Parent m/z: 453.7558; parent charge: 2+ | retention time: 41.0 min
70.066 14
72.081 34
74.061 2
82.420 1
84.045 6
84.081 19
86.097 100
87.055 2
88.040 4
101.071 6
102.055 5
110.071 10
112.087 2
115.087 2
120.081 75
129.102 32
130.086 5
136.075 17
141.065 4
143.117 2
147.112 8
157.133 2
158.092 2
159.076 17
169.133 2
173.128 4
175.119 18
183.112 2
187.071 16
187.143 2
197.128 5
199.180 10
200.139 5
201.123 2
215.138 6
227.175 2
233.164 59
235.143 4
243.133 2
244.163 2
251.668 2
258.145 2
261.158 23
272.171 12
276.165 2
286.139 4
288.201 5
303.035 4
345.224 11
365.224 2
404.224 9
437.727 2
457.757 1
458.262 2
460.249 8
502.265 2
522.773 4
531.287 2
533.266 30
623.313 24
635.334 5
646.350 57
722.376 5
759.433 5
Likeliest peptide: FLIEQTR
Est. probability: 99%
Mods: none; Elemental formula: C41H67N11O12; Calculated mass: 905.4971 Da; Matched intensity: 57%; Bonds covered: 6 of 6; Measured neutral mass: 905.497 Da; Stretches of unproven order: none
Identified fragments: 175.119: y1, 276.165: y2, 404.224: y3, 533.266: y4, 646.350: y5, 759.433: y6, 261.158: b2, 158.092: y1-NH3, 233.164: a2, 199.180: internal LI-CO, 215.138: internal IE-CO, 227.175: internal LI, 243.133: internal IE, 74.061: immonium T, 84.045: immonium E-H2O, 86.097: immonium L/I, 101.071: immonium Q, 102.055: immonium E, 112.087: immonium R-NH3, 120.081: immonium F
Another precursor seems to contribute: DAVYDGLR, charge 2, m/z 454.73; its peaks: 187.071: b2, 286.139: b3, 288.201: y2, 345.224: y3, 460.249: y4, 623.313: y5, 722.376: y6

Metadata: The sample is from Nasonia vitripennis. Cleavage enzyme: trypsin. What were the spectra measured on? Q Exactive HF.